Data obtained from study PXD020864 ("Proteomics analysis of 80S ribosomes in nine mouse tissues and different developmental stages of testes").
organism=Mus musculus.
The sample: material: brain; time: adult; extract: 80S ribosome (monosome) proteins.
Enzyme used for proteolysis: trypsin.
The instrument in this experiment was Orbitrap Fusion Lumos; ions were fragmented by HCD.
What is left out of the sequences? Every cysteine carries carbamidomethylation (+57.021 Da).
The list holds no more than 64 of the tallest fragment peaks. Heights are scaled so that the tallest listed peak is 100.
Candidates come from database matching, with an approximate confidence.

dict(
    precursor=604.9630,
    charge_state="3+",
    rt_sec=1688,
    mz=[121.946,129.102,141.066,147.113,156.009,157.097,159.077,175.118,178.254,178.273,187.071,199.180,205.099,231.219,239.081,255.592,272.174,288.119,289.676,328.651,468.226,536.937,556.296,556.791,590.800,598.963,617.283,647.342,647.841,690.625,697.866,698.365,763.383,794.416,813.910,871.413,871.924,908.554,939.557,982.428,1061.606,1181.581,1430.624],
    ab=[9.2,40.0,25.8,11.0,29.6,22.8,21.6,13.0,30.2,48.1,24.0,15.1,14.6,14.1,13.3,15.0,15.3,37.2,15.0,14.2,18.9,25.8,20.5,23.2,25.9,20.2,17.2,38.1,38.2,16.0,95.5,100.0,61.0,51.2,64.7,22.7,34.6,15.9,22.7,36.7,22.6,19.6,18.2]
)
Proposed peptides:
#1 ADTMTLEEKSEFKQR (confidence 99%)
Theoretical neutral mass: 1811.8724 Da | Error: -2.9 ppm | Share of listed intensity explained: 49% | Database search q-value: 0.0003 | Species: Mus musculus
Marked peaks:
y1	175.118
y4++	289.676
y6	794.416
y9++	590.800
y10++	647.342
y11++	697.866
y12++	763.383
y13++	813.910
b2	187.071
b3	288.119
a2	159.077
precursor-H2O+++	598.963
y10++ isotope	647.841
y11++ isotope	698.365